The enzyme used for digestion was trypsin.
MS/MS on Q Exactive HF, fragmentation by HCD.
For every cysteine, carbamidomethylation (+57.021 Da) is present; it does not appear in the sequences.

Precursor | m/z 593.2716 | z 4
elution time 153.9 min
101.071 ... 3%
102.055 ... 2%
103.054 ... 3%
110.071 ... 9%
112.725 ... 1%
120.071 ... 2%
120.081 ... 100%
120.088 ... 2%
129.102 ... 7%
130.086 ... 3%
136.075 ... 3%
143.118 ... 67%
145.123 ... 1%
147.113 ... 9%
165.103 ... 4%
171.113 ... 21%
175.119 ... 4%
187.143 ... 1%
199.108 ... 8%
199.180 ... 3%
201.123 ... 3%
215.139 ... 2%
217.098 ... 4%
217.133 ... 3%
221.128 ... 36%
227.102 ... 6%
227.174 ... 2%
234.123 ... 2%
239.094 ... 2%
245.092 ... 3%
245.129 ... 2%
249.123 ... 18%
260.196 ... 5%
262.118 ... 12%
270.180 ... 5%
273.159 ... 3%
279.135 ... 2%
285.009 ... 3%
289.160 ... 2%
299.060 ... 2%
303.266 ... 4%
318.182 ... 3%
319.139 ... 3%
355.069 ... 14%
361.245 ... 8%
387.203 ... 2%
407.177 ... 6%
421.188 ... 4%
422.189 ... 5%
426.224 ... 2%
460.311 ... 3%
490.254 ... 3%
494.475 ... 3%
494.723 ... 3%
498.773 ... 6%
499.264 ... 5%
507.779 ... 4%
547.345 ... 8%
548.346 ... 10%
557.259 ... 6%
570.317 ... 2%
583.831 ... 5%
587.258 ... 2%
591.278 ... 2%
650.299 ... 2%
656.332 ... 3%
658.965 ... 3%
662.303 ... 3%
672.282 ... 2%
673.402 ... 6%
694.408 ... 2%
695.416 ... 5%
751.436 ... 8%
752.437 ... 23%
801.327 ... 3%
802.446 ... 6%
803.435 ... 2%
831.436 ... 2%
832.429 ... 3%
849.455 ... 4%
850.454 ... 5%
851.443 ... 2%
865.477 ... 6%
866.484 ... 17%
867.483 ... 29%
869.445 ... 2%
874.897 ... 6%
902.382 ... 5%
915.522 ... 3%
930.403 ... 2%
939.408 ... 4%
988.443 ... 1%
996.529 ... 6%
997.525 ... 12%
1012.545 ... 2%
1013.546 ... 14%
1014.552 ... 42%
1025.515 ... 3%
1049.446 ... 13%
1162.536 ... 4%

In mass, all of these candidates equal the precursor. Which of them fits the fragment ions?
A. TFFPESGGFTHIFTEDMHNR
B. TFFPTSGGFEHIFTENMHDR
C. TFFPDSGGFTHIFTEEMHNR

A

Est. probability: 0.99
What each peak is:
y1 175.119
y2 289.160
y3 426.224
y4 557.259
y4++ 279.135
y5 672.282
y6 801.327
y7 902.382
y8 1049.446
y9 1162.536
y10++ 650.299
y15++ 874.897
y16++ 939.408
y17+++ 658.965
y17++++ 494.475
b2 249.123
y16-H2O++ 930.403
a2 221.128
int. GGF 262.118
int. FTHI 499.264
E immonium 102.055
H immonium 110.071
F immonium 120.081
y17++++ isotope 494.723
Probably mixed in: GIFNGFSVTLK (2+), giving y1 147.113, b2 171.113, y2 260.196, b3 318.182, y3 361.245, y4 460.311, y5 547.345, y7 751.436, y8 865.477, y9 1012.545